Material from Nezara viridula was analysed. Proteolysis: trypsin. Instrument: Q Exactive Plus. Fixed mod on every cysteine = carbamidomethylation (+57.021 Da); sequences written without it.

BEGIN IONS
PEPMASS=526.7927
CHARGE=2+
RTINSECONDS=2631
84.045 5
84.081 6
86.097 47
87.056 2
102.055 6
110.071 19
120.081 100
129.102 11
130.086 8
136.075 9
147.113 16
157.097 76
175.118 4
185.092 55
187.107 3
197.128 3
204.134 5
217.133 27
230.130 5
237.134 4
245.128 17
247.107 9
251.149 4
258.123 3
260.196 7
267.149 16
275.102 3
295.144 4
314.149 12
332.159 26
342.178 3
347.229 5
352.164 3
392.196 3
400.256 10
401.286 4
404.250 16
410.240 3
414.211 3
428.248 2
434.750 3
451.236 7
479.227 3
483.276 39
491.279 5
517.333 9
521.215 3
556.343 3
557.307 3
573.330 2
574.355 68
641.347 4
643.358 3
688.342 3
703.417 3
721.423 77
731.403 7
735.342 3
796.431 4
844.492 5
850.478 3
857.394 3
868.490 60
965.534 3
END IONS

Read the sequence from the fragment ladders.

The precursor ion (m/z 526.7927, charge 2+) has a neutral mass of 1051.571 Da.

From the C-terminus, the y series, with water plus one proton (19.018) as its origin:
y1 147.113: +128.095 = K
y2 260.196: +113.083 = L/I
y3 347.229: +87.033 = S
y4 404.250: +57.021 = G
y5 517.333: +113.083 = L/I
y6 574.355: +57.022 = G
y7 721.423: +147.068 = F
y8 868.490: +147.067 = F
Spacing between the final y ion and MH+: 184.09 = possibly P + S

Beginning at a proton (1.007), read the b ions from the N-terminus:
b2 185.092: +184.085 = possibly P + S
b3 332.159: +147.067 = F
b4 479.227: +147.068 = F

Sequence with mass gaps: (184.085 Da)FFGLGSLK. L = Leu or Ile.

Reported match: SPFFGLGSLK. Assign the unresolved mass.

SP weighs 184.085, for the gap of 184.085.
The peptide's calculated mass is 1051.570 Da.

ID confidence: 99%
Interpreted peaks:
m/z 120.081: imm. F
m/z 721.423: y7
m/z 157.097: a2
m/z 574.355: y6
m/z 868.490: y8
m/z 185.092: b2
m/z 86.097: imm. L/I
m/z 483.276: y9^2+
m/z 217.133: PF-CO internal
m/z 332.159: b3
m/z 245.128: PF internal
m/z 267.149: FF-CO internal
m/z 404.250: y4
m/z 147.113: y1
m/z 314.149: b3-H2O
m/z 129.102: y1-H2O
m/z 517.333: y5
m/z 130.086: y1-NH3
m/z 260.196: y2
m/z 451.236: a4
m/z 84.081: imm. K-NH3
m/z 347.229: y3
m/z 295.144: FF internal
m/z 479.227: b4
m/z 556.343: y6-H2O
m/z 352.164: FFG internal
m/z 688.342: b7-H2O
m/z 703.417: y7-H2O
m/z 850.478: y8-H2O
m/z 434.750: y8^2+
m/z 392.196: PFF internal